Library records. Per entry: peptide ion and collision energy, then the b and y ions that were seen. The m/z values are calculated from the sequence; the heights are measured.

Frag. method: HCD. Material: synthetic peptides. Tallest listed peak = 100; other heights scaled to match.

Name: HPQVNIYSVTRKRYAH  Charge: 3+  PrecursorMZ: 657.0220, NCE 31
  [156.08,20] [y1]
  [235.12,48] [b2]
  [640.85,5] [y10(2+)]
  [697.39,5] [y11(2+)]
  [754.41,20] [y12(2+)]
  [803.94,45] [y13(2+)]
  [867.97,55] [y14(2+)]
  [907.49,5] [b15(2+)]
  [916.50,100] [y15(2+)]

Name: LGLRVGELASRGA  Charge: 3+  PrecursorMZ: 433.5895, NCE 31
  [171.11,13] [b2]
  [270.19,2] [b5(2+)]
  [284.20,13] [b3]
  [303.18,3] [y3]
  [430.24,5] [y9(2+)]
  [508.29,92] [y10(2+)]
  [564.83,30] [y11(2+)]
  [593.34,100] [y12(2+)]

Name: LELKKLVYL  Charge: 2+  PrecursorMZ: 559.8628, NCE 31
  [132.10,17] [y1]
  [243.13,100] [b2]
  [295.17,100] [y2]
  [356.22,6] [b3]
  [412.78,4] [b7(2+)]
  [438.80,36] [y7(2+)]
  [484.31,4] [b4]
  [494.32,45] [b8(2+)]
  [503.32,38] [y8(2+)]
  [612.41,15] [b5]
  [635.41,20] [y5]
  [725.49,29] [b6]
  [763.51,38] [y6]
  [824.56,66] [b7]
  [876.59,49] [y7]
  [987.62,15] [b8]
  [1005.63,15] [y8]

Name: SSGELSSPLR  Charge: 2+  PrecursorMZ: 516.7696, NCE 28
  [175.07,28] [b2]
  [175.12,19] [y1]
  [232.09,7] [b3]
  [288.20,2] [y2]
  [336.71,3] [y6(2+)]
  [361.14,29] [b4]
  [385.26,16] [y3]
  [472.29,30] [y4]
  [474.22,9] [b5]
  [559.32,100] [y5]
  [561.25,2] [b6]
  [672.40,73] [y6]
  [801.45,14] [y7]
  [858.47,49] [y8]
  [945.50,4] [y9]

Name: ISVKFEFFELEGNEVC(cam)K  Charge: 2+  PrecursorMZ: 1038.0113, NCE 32
  [147.11,18] [y1]
  [201.12,26] [b2]
  [307.14,100] [y2]
  [406.21,29] [y3]
  [428.29,14] [b4]
  [535.25,20] [y4]
  [564.29,4] [b9(2+)]
  [575.36,44] [b5]
  [649.30,14] [y5]
  [704.40,28] [b6]
  [706.32,76] [y6]
  [835.36,49] [y7]
  [851.47,18] [b7]
  [888.42,35] [y14(2+)]
  [937.95,15] [y15(2+)]
  [948.45,51] [y8]
  [981.47,11] [y16(2+)]
  [998.53,11] [b8]
  [1077.49,43] [y9]
  [1127.58,20] [b9]
  [1224.56,62] [y10]
  [1240.66,11] [b10]
  [1369.70,7] [b11]
  [1371.62,57] [y11]
  [1426.73,5] [b12]
  [1500.67,54] [y12]
  [1647.74,74] [y13]
  [1768.88,7] [b15]
  [1775.83,12] [y14]
  [1874.90,4] [y15]

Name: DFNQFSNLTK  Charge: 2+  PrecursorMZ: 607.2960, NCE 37
  [147.11,100] [y1]
  [248.16,88] [y2]
  [263.10,52] [b2]
  [361.24,33] [y3]
  [377.15,19] [b3]
  [475.29,32] [y4]
  [505.20,8] [b4]
  [562.32,100] [y5]
  [652.27,5] [b5]
  [709.39,93] [y6]
  [837.45,20] [y7]
  [951.49,38] [y8]

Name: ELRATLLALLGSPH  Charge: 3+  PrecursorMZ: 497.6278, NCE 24
  [156.08,6] [y1]
  [253.13,24] [y2]
  [255.64,13] [y5(2+)]
  [312.18,11] [y6(2+)]
  [340.16,7] [y3]
  [347.70,5] [y7(2+)]
  [397.18,100] [y4]
  [399.25,11] [b7(2+)]
  [434.77,38] [b8(2+)]
  [491.31,26] [b9(2+)]
  [510.27,53] [y5]
  [623.35,20] [y6]
  [684.40,21] [b6]
  [694.39,15] [y7]
  [797.49,21] [b7]
  [868.53,74] [b8]
  [981.61,48] [b9]

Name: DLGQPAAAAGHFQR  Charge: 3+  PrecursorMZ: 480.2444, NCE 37
  [175.12,23] [y1]
  [229.12,97] [b2]
  [286.14,17] [b3]
  [294.16,13] [y4(2+)]
  [303.18,23] [y2]
  [322.67,12] [y5(2+)]
  [358.19,19] [y6(2+)]
  [393.70,26] [y7(2+)]
  [414.20,4] [b4]
  [429.22,32] [y8(2+)]
  [450.25,32] [y3]
  [464.74,23] [y9(2+)]
  [513.27,41] [y10(2+)]
  [577.30,1] [y11(2+)]
  [587.30,22] [y4]
  [644.33,80] [y5]
  [715.36,89] [y6]
  [786.40,83] [y7]
  [857.44,100] [y8]
  [928.47,68] [y9]
  [1025.53,43] [y10]

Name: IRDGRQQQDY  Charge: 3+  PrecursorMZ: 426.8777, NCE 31
  [182.08,34] [y1]
  [270.19,3] [b2]
  [297.11,9] [y2]
  [299.67,7] [b5(2+)]
  [363.70,15] [b6(2+)]
  [385.22,5] [b3]
  [427.73,46] [b7(2+)]
  [491.76,29] [b8(2+)]
  [549.28,100] [b9(2+)]

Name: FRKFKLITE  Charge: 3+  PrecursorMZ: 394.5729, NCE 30
  [148.06,100] [y1]
  [249.11,28] [y2]
  [290.17,2] [b4(2+)]
  [302.19,1] [y5(2+)]
  [304.18,7] [b2]
  [354.22,22] [b5(2+)]
  [410.76,51] [b6(2+)]
  [432.27,7] [b3]
  [439.77,3] [y7(2+)]
  [467.31,52] [b7(2+)]
  [517.83,36] [b8(2+)]
  [579.34,6] [b4]
  [707.44,20] [b5]
  [820.52,19] [b6]
  [878.53,2] [y7]

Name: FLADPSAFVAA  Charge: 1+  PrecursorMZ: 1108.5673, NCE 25
  [261.16,2] [b2]
  [407.23,2] [y4]
  [447.22,11] [b4]
  [544.28,2] [b5]
  [631.31,12] [b6]
  [662.35,49] [y7]
  [702.35,46] [b7]
  [777.38,7] [y8]
  [849.41,67] [b8]
  [948.48,100] [b9]
  [1019.52,49] [b10]

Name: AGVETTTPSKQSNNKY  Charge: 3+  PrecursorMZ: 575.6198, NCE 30
  [129.07,8] [b2]
  [182.08,9] [y1]
  [228.13,26] [b3]
  [310.18,12] [y2]
  [357.18,10] [b4]
  [441.23,3] [y7(2+)]
  [484.74,5] [y8(2+)]
  [533.27,85] [y9(2+)]
  [538.26,3] [y4]
  [583.79,28] [y10(2+)]
  [594.30,5] [b12(2+)]
  [625.29,15] [y5]
  [634.32,31] [y11(2+)]
  [684.84,81] [y12(2+)]
  [749.36,100] [y13(2+)]
  [753.35,9] [y6]
  [798.90,9] [y14(2+)]
  [827.41,29] [y15(2+)]
  [881.45,4] [y7]
  [968.48,6] [y8]
  [1065.53,33] [y9]
  [1166.58,5] [y10]

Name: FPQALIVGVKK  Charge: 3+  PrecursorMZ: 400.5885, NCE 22
  [147.11,4] [y1]
  [216.15,8] [y4(2+)]
  [245.13,8] [b2]
  [265.69,36] [y5(2+)]
  [275.21,6] [y2]
  [322.23,6] [y6(2+)]
  [373.19,2] [b3]
  [374.28,5] [y3]
  [378.77,2] [y7(2+)]
  [414.29,7] [y8(2+)]
  [431.30,79] [y4]
  [444.22,14] [b4]
  [478.32,20] [y9(2+)]
  [526.84,100] [y10(2+)]
  [530.37,49] [y5]
  [557.31,43] [b5]
  [643.45,7] [y6]
  [670.39,33] [b6]
  [756.53,2] [y7]
  [827.57,3] [y8]

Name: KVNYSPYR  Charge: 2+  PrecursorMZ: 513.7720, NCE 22
  [175.12,11] [y1]
  [228.17,27] [b2]
  [342.21,9] [b3]
  [435.24,12] [y3]
  [449.72,6] [y7(2+)]
  [522.27,32] [y4]
  [592.31,6] [b5]
  [685.33,20] [y5]
  [799.37,100] [y6]
  [898.44,78] [y7]